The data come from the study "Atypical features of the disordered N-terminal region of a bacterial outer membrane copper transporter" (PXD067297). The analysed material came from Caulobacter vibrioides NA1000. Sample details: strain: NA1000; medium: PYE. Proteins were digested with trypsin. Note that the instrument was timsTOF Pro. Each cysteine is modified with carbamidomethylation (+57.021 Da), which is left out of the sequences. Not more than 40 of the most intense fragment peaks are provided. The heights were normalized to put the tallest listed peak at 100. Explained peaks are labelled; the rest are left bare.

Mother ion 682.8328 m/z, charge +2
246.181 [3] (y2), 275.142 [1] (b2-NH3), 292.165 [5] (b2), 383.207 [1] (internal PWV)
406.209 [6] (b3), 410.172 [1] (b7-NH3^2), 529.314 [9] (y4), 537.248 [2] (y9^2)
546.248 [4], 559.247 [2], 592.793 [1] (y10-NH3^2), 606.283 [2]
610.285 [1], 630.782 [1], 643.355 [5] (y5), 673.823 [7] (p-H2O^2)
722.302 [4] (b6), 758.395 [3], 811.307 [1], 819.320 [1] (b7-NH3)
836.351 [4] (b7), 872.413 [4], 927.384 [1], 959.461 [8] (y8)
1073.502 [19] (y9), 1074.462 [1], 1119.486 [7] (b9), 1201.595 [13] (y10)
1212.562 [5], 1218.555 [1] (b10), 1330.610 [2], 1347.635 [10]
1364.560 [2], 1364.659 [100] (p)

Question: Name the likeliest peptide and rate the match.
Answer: YKNSNDNPWVK
Estimated confidence: high

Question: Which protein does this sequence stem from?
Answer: Cytochrome c1 (CCNA_00507, A0A0H3C704), residues 85 to 95.

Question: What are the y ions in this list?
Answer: y2, y4, y5, y8, y9 and y10.

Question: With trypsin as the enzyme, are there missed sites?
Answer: Missed sites: 1, after K2.